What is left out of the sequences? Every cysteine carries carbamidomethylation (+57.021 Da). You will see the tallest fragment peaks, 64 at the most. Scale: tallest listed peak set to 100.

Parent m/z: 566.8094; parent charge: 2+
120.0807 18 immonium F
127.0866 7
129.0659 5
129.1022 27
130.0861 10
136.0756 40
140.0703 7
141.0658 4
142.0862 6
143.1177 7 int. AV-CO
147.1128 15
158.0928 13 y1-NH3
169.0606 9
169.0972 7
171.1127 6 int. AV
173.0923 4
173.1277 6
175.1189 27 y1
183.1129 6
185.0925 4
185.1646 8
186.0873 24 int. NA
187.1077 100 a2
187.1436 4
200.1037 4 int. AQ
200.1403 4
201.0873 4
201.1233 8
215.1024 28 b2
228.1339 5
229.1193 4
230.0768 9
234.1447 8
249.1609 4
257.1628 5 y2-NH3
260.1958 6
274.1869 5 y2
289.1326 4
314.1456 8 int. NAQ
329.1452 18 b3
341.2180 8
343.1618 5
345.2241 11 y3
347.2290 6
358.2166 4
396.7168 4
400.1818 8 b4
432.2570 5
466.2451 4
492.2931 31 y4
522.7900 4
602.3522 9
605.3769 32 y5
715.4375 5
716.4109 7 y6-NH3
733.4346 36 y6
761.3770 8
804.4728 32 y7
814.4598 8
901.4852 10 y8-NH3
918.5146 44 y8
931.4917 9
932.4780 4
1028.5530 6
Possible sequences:
#1 DVNAQIFAVR	0.99
Molecular formula: C50H81N15O15; Calculated mass: 1131.6037 Da; Share of listed intensity explained: 60%; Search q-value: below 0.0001; Measured neutral mass: 1131.604 Da; Residues whose order the peaks leave open: D1-V2

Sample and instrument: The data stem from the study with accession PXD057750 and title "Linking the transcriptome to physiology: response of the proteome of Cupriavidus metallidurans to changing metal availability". This one is from Cupriavidus metallidurans CH34. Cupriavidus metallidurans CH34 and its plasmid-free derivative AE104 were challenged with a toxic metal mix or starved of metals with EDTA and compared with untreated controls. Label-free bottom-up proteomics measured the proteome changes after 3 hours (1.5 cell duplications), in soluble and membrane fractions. Conditions of this sample: medium: Tris-buffered mineral salt medium with sodium gluconate. Peptides were produced with trypsin as the protease. Instrument = Orbitrap Exploris 480; fragmentation = HCD.